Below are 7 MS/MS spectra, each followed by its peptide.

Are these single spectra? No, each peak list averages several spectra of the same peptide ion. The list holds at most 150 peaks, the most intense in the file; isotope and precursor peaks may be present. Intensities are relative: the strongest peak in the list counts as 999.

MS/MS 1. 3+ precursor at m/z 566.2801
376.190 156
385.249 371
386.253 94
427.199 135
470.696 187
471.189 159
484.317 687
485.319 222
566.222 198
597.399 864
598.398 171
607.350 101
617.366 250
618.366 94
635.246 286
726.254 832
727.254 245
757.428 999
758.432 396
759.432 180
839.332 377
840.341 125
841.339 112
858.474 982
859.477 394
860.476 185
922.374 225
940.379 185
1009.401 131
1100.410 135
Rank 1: GGAHENC[Carbamidomethyl]ITC[Carbamidomethyl]IVPLR
Chance of being right: 90%
Identified fragments: 757.428 [y6], 858.474 [y7], 597.399 [y5], 726.254 [b7], 484.317 [y4], 758.432 [y6+i], 859.477 [y7+i], 839.332 [b8], 385.249 [y3], 727.254 [b7+i], 922.374 [b9-18], 485.319 [y4+i], 470.696 [b9^2], 940.379 [b9], 860.476 [y7+2i], 759.432 [y6+2i], 598.398 [y5+i], 471.189 [b9^2+i], 1100.410 [b10], 840.341 [b8+i], 841.339 [b8+2i], 386.253 [y3+i]

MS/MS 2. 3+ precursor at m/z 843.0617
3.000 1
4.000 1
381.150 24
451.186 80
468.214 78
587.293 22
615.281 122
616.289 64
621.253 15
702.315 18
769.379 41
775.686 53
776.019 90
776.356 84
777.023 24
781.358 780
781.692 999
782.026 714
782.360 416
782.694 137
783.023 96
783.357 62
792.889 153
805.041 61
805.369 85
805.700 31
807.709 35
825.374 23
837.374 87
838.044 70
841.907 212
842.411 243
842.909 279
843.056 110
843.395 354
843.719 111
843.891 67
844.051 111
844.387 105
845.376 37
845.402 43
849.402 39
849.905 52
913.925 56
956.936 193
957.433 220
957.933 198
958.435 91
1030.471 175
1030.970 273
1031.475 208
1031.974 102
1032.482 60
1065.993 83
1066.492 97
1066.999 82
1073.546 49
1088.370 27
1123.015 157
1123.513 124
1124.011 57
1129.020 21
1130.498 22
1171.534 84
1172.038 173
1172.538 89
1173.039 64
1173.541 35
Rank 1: GGAPNAFSQC[Carbamidomethyl]MVAYDETQRPSLK
Chance of being right: 90%
Identified fragments: 781.692 [y20^3+i], 781.358 [y20^3], 782.026 [y20^3+2i], 782.360 [y20^3+3i], 1030.970 [y17^2+i], 957.433 [y16^2+i], 1031.475 [y17^2+2i], 957.933 [y16^2+2i], 956.936 [y16^2], 1030.471 [y17^2], 1172.038 [y20^2+i], 1123.015 [y19^2], 1123.513 [y19^2+i], 615.281 [b7], 843.056 [p^3], 1031.974 [y17^2+3i], 1066.492 [y18^2+i], 958.435 [y16^2+3i], 1172.538 [y20^2+2i], 837.374 [p-17^3], 805.369 [y21^3+i], 1171.534 [y20^2], 1065.993 [y18^2], 1066.999 [y18^2+2i], 451.186 [b6-17], 468.214 [b6], 1173.039 [y20^2+3i], 616.289 [b7+i], 805.041 [y21^3], 1124.011 [y19^2+2i], 849.905 [y14^2+i], 1073.546 [y9], 769.379 [y13^2], 849.402 [y14^2], 805.700 [y21^3+2i], 587.293 [a7], 702.315 [b8]

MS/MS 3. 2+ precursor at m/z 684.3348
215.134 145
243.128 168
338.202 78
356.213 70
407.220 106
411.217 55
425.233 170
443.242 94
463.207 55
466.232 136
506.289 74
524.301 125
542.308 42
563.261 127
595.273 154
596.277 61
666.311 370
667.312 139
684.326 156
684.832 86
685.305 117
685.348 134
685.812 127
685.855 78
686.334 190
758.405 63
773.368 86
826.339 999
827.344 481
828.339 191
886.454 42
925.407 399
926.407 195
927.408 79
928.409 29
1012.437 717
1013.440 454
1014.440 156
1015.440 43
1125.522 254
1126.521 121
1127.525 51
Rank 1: ELLSVC[Carbamidomethyl]AEYGAR
Chance of being right: 99%
Identified fragments: 826.339 [y7], 1012.437 [y9], 827.344 [y7+i], 1013.440 [y9+i], 925.407 [y8], 666.311 [y6], 1125.522 [y10], 926.407 [y8+i], 828.339 [y7+2i], 425.233 [b4-18], 243.128 [b2], 684.326 [p^2], 1014.440 [y9+2i], 595.273 [y5], 215.134 [a2], 667.312 [y6+i], 466.232 [y4], 563.261 [y10^2], 524.301 [b5-18], 1126.521 [y10+i], 443.242 [b4], 684.832 [p^2+i], 773.368 [b7], 927.408 [y8+2i], 338.202 [b3-18], 356.213 [b3], 596.277 [y5+i], 463.207 [y8^2], 1127.525 [y10+2i], 1015.440 [y9+3i], 542.308 [b5], 928.409 [y8+3i]

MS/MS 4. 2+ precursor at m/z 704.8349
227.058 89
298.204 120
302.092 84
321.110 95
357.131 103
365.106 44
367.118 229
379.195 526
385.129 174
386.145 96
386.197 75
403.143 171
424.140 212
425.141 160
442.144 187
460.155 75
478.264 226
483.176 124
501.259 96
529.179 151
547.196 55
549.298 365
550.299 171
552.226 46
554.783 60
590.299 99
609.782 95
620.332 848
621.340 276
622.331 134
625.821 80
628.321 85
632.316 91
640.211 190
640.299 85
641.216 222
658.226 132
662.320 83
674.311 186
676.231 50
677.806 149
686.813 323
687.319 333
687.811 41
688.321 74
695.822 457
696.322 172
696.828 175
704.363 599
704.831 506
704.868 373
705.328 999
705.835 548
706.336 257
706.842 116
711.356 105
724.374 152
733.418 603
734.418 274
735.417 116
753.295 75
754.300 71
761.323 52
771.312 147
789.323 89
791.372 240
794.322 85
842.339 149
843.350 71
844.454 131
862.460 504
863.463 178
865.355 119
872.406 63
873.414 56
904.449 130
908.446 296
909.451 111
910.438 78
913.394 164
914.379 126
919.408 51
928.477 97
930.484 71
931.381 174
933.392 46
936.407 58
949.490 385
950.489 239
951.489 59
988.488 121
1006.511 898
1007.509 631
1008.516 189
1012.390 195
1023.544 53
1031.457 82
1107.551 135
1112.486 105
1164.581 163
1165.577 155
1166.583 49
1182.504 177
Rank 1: EDGTGSELAAVTMK
Chance of being right: 99%
Identified fragments: 1006.511 [y10], 620.332 [y6], 1007.509 [y10+i], 733.418 [y7], 379.195 [y3], 704.831 [p^2], 862.460 [y8], 695.822 [p-18^2], 949.490 [y9], 549.298 [y5], 621.340 [y6+i], 734.418 [y7+i], 950.489 [y9+i], 478.264 [y4], 1008.516 [y10+2i], 442.144 [b5-18], 863.463 [y8+i], 696.828 [p-18^2+2i], 385.129 [b4-18], 931.381 [b10], 696.322 [p-18^2+i], 403.143 [b4], 550.299 [y5+i], 913.394 [b10-18], 1164.581 [y12], 1165.577 [y12+i], 529.179 [b6-18], 842.339 [b9-18], 771.312 [b8-18], 1107.551 [y11], 658.226 [b7-18], 844.454 [y8-18], 988.488 [y10-18], 735.417 [y7+2i], 227.058 [b2-18], 789.323 [b8], 640.299 [y13^2], 302.092 [b3], 460.155 [b5], 843.350 [b9-18+i], 951.489 [y9+2i], 547.196 [b6], 761.323 [a8], 676.231 [b7], 1166.583 [y12+2i]

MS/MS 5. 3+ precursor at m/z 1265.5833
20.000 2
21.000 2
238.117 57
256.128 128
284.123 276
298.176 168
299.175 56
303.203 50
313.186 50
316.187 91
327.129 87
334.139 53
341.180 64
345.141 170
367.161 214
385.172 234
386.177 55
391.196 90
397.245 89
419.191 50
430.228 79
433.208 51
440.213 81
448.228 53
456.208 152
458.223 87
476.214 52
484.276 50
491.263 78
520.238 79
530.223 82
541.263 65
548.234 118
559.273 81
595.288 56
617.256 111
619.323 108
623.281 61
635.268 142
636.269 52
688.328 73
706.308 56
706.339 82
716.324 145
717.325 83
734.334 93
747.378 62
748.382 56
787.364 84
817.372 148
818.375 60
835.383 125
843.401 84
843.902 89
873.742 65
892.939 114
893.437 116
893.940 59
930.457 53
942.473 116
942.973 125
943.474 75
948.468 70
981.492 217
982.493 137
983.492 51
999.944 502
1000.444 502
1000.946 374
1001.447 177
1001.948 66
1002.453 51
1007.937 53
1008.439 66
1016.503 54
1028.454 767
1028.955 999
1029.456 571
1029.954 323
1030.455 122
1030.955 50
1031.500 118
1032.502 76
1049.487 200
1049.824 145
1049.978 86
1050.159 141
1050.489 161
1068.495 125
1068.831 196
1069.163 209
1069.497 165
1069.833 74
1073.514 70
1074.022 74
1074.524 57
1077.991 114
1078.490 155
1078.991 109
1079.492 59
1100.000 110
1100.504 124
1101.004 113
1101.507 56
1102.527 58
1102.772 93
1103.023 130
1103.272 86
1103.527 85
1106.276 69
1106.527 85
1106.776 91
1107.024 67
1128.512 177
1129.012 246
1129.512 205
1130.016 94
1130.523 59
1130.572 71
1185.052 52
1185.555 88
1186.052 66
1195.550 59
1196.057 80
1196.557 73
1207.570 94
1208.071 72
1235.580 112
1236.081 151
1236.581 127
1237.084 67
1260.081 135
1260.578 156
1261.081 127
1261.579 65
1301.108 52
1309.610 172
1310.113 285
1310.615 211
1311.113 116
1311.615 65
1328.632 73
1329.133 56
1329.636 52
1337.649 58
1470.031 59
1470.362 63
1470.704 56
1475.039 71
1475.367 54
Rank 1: EYLN[Deamidated]APGETYSVTLTVPGTYGFYC[Carbamidomethyl]EPHQGAGMVGK
Chance of being right: 90%
Identified fragments: 1028.955 [y19^2+i], 1028.454 [y19^2], 1029.456 [y19^2+2i], 1029.954 [y19^2+3i], 284.123 [int. N[Deamidated]AP], 1129.012 [y21^2+i], 385.172 [int. PGET], 981.492 [y10], 1129.512 [y21^2+2i], 1128.512 [y21^2], 298.176 [int. TVP], 1078.490 [y20^2+i], 1236.081 [y23^2+i], 635.268 [int. PGETYS], 982.493 [y10+i], 256.128 [int. PGT], 1236.581 [y23^2+2i], 548.234 [int. PGETY], 1077.991 [y20^2], 1235.580 [y23^2], 1078.991 [y20^2+2i], 619.323 [y7], 1130.016 [y21^2+3i], 316.187 [int. TLT], 1185.555 [y22^2+i], 491.263 [y5], 1328.632 [y25^2], 1237.084 [y23^2+3i], 1186.052 [y22^2+2i], 747.378 [y8], 623.281 [int. PGTYGF], 1079.492 [y20^2+3i], 1130.523 [y32^3], 238.117 [int. PGT-18], 1329.133 [y25^2+i], 299.175 [int. TVP+i], 748.382 [y8+i], 386.177 [int. PGET+i], 636.269 [int. PGETYS+i], 476.214 [int. PGTYG], 1329.636 [y25^2+2i], 1185.052 [y22^2], 983.492 [y10+2i], 303.203 [y3], 419.191 [int. PGTY]

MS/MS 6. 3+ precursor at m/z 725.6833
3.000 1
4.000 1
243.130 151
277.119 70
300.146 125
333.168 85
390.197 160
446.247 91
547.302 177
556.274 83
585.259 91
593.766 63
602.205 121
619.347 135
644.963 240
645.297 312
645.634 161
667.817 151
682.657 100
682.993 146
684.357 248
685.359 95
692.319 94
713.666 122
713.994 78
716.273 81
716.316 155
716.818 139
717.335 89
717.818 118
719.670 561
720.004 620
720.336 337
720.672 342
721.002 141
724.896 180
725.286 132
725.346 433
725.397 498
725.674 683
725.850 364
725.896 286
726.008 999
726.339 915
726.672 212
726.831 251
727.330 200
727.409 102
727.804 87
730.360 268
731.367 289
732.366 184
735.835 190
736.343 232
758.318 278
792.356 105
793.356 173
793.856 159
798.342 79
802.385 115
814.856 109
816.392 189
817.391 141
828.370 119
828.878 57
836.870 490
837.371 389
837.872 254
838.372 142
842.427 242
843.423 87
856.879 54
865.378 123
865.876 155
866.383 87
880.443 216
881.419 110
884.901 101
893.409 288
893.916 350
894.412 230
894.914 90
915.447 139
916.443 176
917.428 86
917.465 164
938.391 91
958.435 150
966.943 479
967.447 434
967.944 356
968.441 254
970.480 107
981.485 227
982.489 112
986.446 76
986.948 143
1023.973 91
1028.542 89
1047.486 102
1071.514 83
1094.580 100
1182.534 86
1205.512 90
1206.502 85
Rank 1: ELFLSDHFDTQSAHTIEGK
Chance of being right: 99%
Identified fragments: 726.008 [p^3+i], 726.339 [p^3+2i], 725.674 [p^3], 720.004 [p-18^3+i], 719.670 [p-18^3], 836.870 [y15^2], 966.943 [y17^2], 967.447 [y17^2+i], 837.371 [y15^2+i], 967.944 [y17^2+2i], 893.916 [y16^2+i], 720.672 [p-18^3+3i], 720.336 [p-18^3+2i], 645.297 [y17^3+i], 893.409 [y16^2], 968.441 [y17^2+3i], 837.872 [y15^2+2i], 684.357 [y6], 842.427 [y8], 644.963 [y17^3], 736.343 [y13^2+i], 894.412 [y16^2+2i], 726.672 [p^3+3i], 735.835 [y13^2], 547.302 [y5], 793.356 [y14^2], 645.634 [y17^3+2i], 390.197 [b3], 793.856 [y14^2+i], 865.876 [b15^2+i], 243.130 [b2], 958.435 [y17-17^2], 682.993 [y18^3+i], 986.948 [b17^2+i], 838.372 [y15^2+3i], 300.146 [int. IEG], 865.378 [b15^2], 828.370 [y15-17^2], 814.856 [b14^2], 970.480 [y9], 884.901 [y16-17^2], 682.657 [y18^3], 685.359 [y6+i], 446.247 [y4], 585.259 [y11-17^2], 894.914 [y16^2+3i], 1205.512 [b10], 866.383 [b15^2+2i], 843.423 [y8+i], 1206.502 [b10+i], 333.168 [y3], 1071.514 [y10], 986.446 [b17^2], 828.878 [y15-17^2+i], 856.879 [b15-17^2]

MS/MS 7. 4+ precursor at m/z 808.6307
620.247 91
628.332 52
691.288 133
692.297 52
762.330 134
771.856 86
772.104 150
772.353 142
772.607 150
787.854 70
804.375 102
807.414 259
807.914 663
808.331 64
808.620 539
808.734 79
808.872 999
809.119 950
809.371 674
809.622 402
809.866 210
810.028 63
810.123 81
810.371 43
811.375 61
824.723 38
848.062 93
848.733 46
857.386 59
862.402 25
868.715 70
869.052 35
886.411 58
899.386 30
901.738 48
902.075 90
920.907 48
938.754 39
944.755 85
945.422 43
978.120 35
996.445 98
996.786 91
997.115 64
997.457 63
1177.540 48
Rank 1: FPGVQVEEAYGLTEHSC[Carbamidomethyl]ITLTHAASGDDAR
Chance of being right: 90%
Identified fragments: 808.872 [p^4+i], 809.119 [p^4+2i], 809.371 [p^4+3i], 808.620 [p^4], 772.104 [y29^4+i], 772.607 [y29^4+3i], 772.353 [y29^4+2i], 762.330 [y8], 691.288 [y7], 804.375 [p-17^4], 996.445 [y28^3], 620.247 [y6], 996.786 [y28^3+i], 902.075 [y25^3+i], 771.856 [y29^4], 868.715 [y24^3], 787.854 [y15^2], 997.115 [y28^3+2i], 997.457 [y28^3+3i], 886.411 [b8], 628.332 [b6], 692.297 [y7+i], 1177.540 [b11], 920.907 [y17^2], 901.738 [y25^3], 869.052 [y24^3+i], 899.386 [y9]

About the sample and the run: The biological material was derived from Zea mays. Fragmentation mode: CID.